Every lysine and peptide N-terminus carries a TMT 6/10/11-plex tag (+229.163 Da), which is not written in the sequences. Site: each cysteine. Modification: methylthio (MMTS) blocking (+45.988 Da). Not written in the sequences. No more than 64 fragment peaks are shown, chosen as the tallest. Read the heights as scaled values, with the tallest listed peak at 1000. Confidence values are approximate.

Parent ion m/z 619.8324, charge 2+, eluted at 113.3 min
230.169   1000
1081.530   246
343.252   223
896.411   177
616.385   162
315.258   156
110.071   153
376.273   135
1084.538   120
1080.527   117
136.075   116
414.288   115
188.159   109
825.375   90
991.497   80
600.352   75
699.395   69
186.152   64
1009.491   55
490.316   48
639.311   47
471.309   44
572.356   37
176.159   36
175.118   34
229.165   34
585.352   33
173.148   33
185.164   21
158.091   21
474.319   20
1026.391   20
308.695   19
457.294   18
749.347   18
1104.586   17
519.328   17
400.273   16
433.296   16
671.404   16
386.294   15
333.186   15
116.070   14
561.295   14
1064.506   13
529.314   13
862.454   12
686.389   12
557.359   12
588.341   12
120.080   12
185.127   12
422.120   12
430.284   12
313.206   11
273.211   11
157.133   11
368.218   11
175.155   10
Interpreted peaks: 376.273 (y1 +K); 433.296 (y2 +G); 490.316 (y3 +G); 639.311 (y4 +C); 825.375 (y6 +GE); 896.411 (y7 +A); 343.252 (b1 +L); 414.288 (b2 +A); 471.309 (b3 +G); 600.352 (b4 +E); 749.347 (b5 +C); 315.258 (a1); 386.294 (a2); 572.356 (a4); 230.169 (whole tag)
Call: LAGECGGK (confidence 0.99)
Chemical formula: C46[13C]8H93N11[15N]2O15S2
Theoretical neutral mass: 1237.6565 Da
Mass error: -5.0 ppm
Explained intensity: 54%
Backbone bonds with an ion: 7 of 7
Observed mass: 1237.650 Da

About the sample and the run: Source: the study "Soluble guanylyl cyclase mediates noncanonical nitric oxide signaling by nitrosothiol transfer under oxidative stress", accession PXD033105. The study's record names Mus musculus and Rattus norvegicus. The study asks how soluble guanylyl cyclase (GC1) alpha subunit transfers nitrosothiols to other proteins (transnitrosation) under oxidative stress, including to oxidized thioredoxin 1 and RhoA. Cysteine S-nitrosation targets were identified by TMT-labelled quantitative proteomics with biotin-switch enrichment of modified peptides. Proteins were proteolysed with trypsin. MS/MS acquired on Q Exactive HF.